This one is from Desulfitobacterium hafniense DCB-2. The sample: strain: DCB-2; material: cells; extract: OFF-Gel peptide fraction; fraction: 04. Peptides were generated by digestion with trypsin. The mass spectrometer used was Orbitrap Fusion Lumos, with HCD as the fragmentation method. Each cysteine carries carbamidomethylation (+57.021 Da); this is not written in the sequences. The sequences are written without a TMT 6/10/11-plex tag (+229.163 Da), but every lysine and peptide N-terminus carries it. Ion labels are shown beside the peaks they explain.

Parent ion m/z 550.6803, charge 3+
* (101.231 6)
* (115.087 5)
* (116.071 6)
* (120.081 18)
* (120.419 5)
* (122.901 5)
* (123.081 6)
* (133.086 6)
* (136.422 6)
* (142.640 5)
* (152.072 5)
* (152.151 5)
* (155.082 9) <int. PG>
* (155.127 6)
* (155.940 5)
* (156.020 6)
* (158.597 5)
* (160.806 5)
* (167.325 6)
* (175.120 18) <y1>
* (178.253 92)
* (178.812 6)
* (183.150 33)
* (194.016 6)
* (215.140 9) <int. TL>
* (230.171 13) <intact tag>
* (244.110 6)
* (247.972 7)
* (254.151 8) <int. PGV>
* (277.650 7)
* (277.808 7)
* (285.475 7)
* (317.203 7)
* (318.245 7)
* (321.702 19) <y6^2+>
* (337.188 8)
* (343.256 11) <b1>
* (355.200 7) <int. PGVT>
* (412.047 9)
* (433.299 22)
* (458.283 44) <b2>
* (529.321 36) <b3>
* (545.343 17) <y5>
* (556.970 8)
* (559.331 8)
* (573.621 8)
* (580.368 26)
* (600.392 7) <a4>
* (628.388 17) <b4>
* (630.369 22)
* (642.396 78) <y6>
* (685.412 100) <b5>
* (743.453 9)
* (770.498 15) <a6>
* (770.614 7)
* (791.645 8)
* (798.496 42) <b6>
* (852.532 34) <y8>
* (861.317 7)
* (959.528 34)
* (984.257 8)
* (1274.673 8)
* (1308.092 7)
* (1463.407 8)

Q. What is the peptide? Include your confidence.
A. LDAVGLPLPGVTLR [very strong, 99%]

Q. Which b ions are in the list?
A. b1, b2, b3, b4, b5 and b6.

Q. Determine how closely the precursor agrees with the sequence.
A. Compared with the calculated m/z (550.6766), the error amounts to +6.8 ppm.